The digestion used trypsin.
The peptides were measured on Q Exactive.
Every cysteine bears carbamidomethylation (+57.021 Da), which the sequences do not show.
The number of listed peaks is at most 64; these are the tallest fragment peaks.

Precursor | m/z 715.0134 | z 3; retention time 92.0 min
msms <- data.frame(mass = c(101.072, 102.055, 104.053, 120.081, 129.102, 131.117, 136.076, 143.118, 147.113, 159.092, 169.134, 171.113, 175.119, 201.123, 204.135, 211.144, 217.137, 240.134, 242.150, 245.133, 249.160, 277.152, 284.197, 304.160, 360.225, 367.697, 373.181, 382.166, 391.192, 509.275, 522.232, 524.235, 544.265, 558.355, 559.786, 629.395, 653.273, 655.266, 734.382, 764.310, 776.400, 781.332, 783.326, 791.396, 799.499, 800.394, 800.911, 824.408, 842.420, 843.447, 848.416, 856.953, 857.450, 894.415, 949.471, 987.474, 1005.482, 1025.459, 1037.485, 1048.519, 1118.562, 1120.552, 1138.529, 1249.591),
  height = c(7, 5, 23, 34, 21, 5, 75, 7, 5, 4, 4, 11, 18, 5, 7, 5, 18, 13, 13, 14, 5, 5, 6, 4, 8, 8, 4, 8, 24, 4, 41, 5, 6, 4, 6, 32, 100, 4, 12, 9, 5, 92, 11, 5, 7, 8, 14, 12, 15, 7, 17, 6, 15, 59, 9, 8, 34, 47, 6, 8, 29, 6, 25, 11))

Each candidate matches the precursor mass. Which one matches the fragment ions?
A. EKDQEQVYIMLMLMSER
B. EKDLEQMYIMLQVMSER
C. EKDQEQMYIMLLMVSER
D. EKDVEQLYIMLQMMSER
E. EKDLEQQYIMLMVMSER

It is D, EKDVEQLYIMLQMMSER. Matched b and y ions per candidate: 4 for A, 4 for B, 5 for C, 14 for D and 4 for E.

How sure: near certain, 99%
Annotation: 175.119 -> y1; 304.160 -> y2; 391.192 -> y3; 522.232 -> y4; 653.273 -> y5; 781.332 -> y6; 894.415 -> y7; 1025.459 -> y8; 1138.529 -> y9; 842.420 -> b7; 1005.482 -> b8; 1118.562 -> b9; 559.786 -> b9²⁺; 1249.591 -> b10; 373.181 -> y3-H2O; 764.310 -> y6-NH3; 382.166 -> y6-H2O²⁺; 240.134 -> b2-H2O; 824.408 -> b7-H2O; 987.474 -> b8-H2O; 102.055 -> a1; 217.137 -> internal-IM-CO; 242.150 -> internal-QL; 245.133 -> internal-IM; 249.160 -> internal-LY-CO; 277.152 -> internal-LY; 101.072 -> imm. Q; 104.053 -> imm. M; 136.076 -> imm. Y